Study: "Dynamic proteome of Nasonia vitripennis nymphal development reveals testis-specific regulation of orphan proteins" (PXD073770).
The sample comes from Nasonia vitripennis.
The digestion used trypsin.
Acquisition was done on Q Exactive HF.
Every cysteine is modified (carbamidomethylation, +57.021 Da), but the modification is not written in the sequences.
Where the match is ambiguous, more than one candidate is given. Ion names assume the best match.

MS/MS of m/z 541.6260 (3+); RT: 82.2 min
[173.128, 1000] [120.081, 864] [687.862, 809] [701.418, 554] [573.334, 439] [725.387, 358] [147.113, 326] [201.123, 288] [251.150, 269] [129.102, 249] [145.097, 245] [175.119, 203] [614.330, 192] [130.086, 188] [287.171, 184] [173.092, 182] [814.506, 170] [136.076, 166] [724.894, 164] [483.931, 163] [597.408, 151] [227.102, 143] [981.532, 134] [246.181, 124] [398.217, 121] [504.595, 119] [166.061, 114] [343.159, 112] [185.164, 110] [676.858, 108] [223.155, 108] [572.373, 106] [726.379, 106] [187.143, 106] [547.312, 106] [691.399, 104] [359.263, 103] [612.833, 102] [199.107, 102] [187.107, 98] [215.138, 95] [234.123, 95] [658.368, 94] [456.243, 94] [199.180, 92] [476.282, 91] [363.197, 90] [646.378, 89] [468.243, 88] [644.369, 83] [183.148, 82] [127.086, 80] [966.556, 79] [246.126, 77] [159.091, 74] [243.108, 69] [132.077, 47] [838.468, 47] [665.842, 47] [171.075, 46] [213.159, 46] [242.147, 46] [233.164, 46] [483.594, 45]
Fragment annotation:
imm(F): 120.081
y1-H2O: 129.102
y1-NH3: 130.086
y1: 147.113
a2: 173.128
b2: 201.123
y2: 246.181
internal ENV: 343.159
y3: 359.263
internal IENV: 456.243
y5: 572.373
y6: 701.418
y7: 814.506
Peptide matches:
1. SIESFGSTIENVLVK - secure
Calculated monoisotopic mass: 1621.8563 Da
Precursor error: -0.1 ppm
Intensity explained: 38%
Observed mass: 1621.856 Da